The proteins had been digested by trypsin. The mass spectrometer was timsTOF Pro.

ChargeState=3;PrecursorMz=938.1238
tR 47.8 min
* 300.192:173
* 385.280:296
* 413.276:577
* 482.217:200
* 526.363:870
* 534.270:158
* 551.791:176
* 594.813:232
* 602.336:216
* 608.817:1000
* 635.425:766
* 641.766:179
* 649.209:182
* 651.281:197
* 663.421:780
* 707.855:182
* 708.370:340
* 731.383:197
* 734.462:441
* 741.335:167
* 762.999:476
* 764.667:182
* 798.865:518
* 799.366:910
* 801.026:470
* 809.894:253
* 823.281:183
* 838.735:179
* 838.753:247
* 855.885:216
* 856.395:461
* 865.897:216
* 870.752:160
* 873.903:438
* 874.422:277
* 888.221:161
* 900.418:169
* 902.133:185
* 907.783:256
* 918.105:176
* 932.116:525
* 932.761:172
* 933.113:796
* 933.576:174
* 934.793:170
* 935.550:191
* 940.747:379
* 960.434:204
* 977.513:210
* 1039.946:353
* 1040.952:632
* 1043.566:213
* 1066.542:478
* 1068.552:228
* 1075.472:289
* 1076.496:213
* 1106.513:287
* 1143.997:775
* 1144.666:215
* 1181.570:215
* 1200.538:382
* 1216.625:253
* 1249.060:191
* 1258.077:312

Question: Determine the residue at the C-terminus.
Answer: The residue is arginine (R).

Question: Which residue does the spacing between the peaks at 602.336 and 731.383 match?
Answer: The interval measures 129.047 and matches glutamate (E), residue mass 129.043.

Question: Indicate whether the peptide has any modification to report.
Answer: Yes, the peptide carries carbamidomethylation on C8 and carbamidomethylation on C15.

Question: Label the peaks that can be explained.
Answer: {"602.336": "y4", "731.383": "y5", "1066.542": "y8", "1181.570": "y9", "798.865": "y13(2+)", "855.885": "y14(2+)", "1039.946": "y17(2+)", "1075.472": "y18(2+)", "1143.997": "y19(2+)", "1200.538": "y20(2+)", "300.192": "b3", "413.276": "b4", "526.363": "b5", "663.421": "b6", "734.462": "b7", "551.791": "b10(2+)", "1216.625": "b11", "608.817": "b11(2+)", "873.903": "b16(2+)", "741.335": "y12-18(2+)", "385.280": "a4", "635.425": "a6", "932.116": "parent-18(3+)", "482.217": "internal LHAC[Carbamidomethyl]", "799.366": "y13(2+) isotope"}

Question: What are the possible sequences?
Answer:
  SVIILHAC[Carbamidomethyl]AHNPTGC[Carbamidomethyl]DPTHEQWIR (confident, 99%)

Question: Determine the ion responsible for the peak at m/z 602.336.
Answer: That's y4 at m/z 602.336, in other words the last 4 residues (QWIR), charge 1+.

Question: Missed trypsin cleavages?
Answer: The peptide contains none.

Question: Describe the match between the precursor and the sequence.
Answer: Error +5.8 ppm vs. calculated m/z 938.1184.

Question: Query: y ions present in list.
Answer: y4, y5, y8, y9, y13, y14, y17, y18, y19 and y20.